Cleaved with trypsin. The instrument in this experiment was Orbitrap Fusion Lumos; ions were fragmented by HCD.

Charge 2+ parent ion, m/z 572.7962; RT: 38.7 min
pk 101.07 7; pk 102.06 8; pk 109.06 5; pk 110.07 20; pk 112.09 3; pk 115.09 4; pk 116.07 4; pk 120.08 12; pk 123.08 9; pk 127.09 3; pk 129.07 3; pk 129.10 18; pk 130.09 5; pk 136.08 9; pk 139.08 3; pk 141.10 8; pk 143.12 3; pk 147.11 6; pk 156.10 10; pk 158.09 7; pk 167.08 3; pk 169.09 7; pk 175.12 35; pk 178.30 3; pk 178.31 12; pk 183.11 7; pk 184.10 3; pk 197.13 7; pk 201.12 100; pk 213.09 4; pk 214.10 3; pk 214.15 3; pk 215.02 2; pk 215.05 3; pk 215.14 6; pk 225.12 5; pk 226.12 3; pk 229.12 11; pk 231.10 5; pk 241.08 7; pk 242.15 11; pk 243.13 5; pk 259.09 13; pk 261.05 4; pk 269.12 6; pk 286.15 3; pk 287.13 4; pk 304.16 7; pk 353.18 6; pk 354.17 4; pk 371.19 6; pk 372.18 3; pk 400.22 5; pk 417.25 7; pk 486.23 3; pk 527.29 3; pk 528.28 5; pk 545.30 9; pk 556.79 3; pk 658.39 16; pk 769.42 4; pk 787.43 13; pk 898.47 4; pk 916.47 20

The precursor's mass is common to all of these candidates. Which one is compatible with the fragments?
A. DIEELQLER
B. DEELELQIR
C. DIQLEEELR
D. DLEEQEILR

Choice A (DIEELQLER). Totals of matched b and y ions: 8 for A, 2 for B, 4 for C and 5 for D.

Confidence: near certain
Fragment ions:
- 101.07: immonium Q
- 102.06: immonium E
- 112.09: immonium R-NH3
- 158.09: y1-NH3
- 175.12: y1
- 201.12: a2
- 214.15: internal-LQ-CO
- 215.14: internal-IE-CO
- 225.12: internal-IE-H2O
- 229.12: b2
- 231.10: internal-EE-CO
- 241.08: internal-EE-H2O
- 242.15: internal-LQ
- 243.13: internal-IE
- 259.09: internal-EE
- 286.15: y2-H2O
- 287.13: y2-NH3
- 304.16: y2
- 353.18: internal-ELQ-H2O
- 354.17: internal-IEE-H2O
- 371.19: internal-ELQ
- 372.18: internal-IEE
- 400.22: y3-NH3
- 417.25: y3
- 527.29: y4-H2O
- 528.28: y4-NH3
- 545.30: y4
- 658.39: y5
- 769.42: y6-H2O
- 787.43: y6
- 898.47: y7-H2O
- 916.47: y7